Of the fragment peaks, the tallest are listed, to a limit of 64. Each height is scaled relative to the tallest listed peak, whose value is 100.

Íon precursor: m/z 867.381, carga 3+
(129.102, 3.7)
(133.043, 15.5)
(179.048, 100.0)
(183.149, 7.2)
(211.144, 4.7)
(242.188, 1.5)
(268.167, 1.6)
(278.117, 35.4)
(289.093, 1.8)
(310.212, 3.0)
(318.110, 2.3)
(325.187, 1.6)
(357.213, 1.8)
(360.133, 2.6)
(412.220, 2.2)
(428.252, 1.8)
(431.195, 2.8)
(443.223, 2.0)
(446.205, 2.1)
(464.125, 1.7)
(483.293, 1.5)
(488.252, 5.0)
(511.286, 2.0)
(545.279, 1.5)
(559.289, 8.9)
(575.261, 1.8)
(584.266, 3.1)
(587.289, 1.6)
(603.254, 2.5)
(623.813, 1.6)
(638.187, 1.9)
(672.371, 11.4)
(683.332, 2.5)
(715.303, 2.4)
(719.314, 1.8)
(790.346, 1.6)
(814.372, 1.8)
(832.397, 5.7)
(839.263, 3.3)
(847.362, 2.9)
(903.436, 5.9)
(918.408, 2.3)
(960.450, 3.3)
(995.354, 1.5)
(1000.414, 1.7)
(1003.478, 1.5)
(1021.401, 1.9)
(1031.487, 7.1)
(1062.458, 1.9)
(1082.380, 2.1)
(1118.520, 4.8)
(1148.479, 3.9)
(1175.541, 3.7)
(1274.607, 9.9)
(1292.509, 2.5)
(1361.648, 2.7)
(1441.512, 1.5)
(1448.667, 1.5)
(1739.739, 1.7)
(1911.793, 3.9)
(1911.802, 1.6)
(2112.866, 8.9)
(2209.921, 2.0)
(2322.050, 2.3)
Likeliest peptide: IKDAMIC[Carbamidomethyl]AGASGVSSC[Carbamidomethyl]MGDSGGPLVC[Carbamidomethyl] (confident, 99%)
Modified residues: carbamidomethylation on C7, carbamidomethylation on C16 and carbamidomethylation on C26
Molecular formula: C103H174N30O38S5
Monoisotopic mass: 2599.1209 Da
Share of listed intensity explained: 80%
Bonds covered: 21 of 25
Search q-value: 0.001
Observed mass: 2599.121 Da
Cleavage: one end was not made by the enzyme
Fragment matches:
133.043,Imm-C(cam)
179.048,y1
183.149,PL-CO internal
211.144,PL internal
242.188,b2
278.117,y2
289.093,C[Carbamidomethyl]AG internal
310.212,PLV internal
318.110,DAM internal
325.187,GGPL internal
357.213,b3
360.133,C[Carbamidomethyl]AGA internal
428.252,b4
431.195,DAMI internal
443.223,b8-H2O^2
446.205,KDAM internal
464.125,C[Carbamidomethyl]MGD internal
488.252,y4
545.279,y5
559.289,b5
672.371,b6
832.397,b7
903.436,b8
960.450,b9
1031.487,b10
1118.520,b11
1175.541,b12
1274.607,b13
1361.648,b14
1448.667,b15
1739.739,b17
1911.802,b19
2112.866,b22
2209.921,b23

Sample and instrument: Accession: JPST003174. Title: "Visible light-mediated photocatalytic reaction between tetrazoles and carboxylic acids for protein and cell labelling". The peptides come from proteins digested with trypsin. Fragment ions were generated by HCD.